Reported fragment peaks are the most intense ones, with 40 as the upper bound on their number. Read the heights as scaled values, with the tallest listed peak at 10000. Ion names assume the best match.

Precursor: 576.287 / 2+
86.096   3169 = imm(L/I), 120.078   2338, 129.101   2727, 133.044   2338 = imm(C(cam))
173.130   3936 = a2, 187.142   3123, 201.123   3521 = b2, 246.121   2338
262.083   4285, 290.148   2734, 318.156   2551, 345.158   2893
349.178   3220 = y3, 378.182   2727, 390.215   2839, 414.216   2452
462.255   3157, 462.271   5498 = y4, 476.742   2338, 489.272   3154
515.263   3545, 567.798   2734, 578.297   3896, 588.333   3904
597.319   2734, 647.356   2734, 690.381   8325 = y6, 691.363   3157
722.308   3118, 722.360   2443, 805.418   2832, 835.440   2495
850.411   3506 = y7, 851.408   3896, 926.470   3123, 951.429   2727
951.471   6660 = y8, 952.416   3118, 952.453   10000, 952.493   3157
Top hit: SITC(cam)LDISSR - very strong, 99%
Modified residues: carbamidomethylation on C4 | Chemical formula: C46H82N14O18S | Calculated monoisotopic mass: 1150.5652 Da | Bonds covered: 5 of 9 | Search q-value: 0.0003 | Protein: Proteasomal ATPase-associated factor 1 (PAAF1, Q9BRP4) | Neutral mass: 1150.559 Da | Order not fixed by the main ion series: S1-I2, L5-D6, S8-R10

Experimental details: The sample comes from Homo sapiens. Sample conditions: strain: 201B7 induced pluripotent stem cell line (passage 32); material: cell lysate tryptic digest. Digestion was done with trypsin. Note that the instrument was TripleTOF 5600.